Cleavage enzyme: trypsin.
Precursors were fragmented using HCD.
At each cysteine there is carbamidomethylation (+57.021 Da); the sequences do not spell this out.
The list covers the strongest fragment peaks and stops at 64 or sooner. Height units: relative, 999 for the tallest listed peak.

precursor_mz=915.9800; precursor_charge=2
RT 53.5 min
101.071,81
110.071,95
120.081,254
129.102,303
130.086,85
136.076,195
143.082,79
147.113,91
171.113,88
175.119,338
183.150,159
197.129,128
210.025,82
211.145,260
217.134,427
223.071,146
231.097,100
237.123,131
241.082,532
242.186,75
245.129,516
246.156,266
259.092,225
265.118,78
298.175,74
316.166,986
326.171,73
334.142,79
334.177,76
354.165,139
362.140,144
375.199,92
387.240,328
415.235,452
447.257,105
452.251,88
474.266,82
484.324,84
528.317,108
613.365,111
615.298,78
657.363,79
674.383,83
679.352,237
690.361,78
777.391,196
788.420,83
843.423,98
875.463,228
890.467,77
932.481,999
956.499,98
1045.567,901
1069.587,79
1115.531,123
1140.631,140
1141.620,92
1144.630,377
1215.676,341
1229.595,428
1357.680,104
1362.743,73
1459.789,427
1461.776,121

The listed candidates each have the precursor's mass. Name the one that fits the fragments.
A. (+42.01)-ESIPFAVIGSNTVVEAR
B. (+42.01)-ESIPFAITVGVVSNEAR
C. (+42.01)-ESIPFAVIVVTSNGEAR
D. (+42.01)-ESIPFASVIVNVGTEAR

A fits best.

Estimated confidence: very high, 99%
Peak annotations: 175.12 [y1]; 246.16 [y2]; 375.20 [y3]; 474.27 [y4]; 674.38 [y6]; 788.42 [y7]; 875.46 [y8]; 932.48 [y9]; 1045.57 [y10]; 1144.63 [y11]; 1215.68 [y12]; 1362.74 [y13]; 1459.79 [y14]; 259.09 [b2]; 956.50 [b9]; 657.36 [y6-17]; 241.08 [b2-18]; 354.17 [b3-18]; 231.10 [a2]; 171.11 [AV internal]; 183.15 [IP-28 internal]; 211.15 [IP internal]; 217.13 [PF-28 internal]; 245.13 [PF internal]; 298.18 [SIP internal]; 316.17 [PFA internal]; 415.24 [PFAV internal]; 528.32 [PFAVI internal]; 120.08 [imm F]